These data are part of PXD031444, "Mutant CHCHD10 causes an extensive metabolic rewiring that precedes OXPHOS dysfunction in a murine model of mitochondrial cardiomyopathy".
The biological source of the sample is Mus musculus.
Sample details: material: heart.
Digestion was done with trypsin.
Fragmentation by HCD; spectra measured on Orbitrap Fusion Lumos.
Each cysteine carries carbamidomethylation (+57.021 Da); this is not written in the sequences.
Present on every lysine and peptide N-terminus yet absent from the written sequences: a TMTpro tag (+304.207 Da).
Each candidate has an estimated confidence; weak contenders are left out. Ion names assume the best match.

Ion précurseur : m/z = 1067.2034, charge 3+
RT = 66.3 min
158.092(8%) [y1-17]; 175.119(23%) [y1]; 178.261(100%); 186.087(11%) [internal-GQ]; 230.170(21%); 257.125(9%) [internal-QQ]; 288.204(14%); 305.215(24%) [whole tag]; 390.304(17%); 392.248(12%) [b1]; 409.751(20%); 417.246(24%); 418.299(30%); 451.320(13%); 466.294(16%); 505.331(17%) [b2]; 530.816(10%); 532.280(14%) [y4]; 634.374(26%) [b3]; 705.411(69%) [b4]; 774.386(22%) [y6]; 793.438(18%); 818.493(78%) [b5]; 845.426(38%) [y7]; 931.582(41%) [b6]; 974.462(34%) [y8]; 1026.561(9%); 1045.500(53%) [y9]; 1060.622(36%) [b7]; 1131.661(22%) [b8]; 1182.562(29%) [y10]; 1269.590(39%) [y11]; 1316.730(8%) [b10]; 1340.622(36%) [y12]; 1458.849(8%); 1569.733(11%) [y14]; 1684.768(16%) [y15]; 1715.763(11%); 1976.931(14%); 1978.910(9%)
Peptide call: SIEALLEAGQAQDTQASHAEANQQQTR
Confidence: very high, 99%
Next best: none
Elemental formula: C125[13C]7H216N40[15N]2O50 | Calculated mass: 3198.5826 Da | Share of listed intensity explained: 67% | Measured neutral mass: 3198.588 Da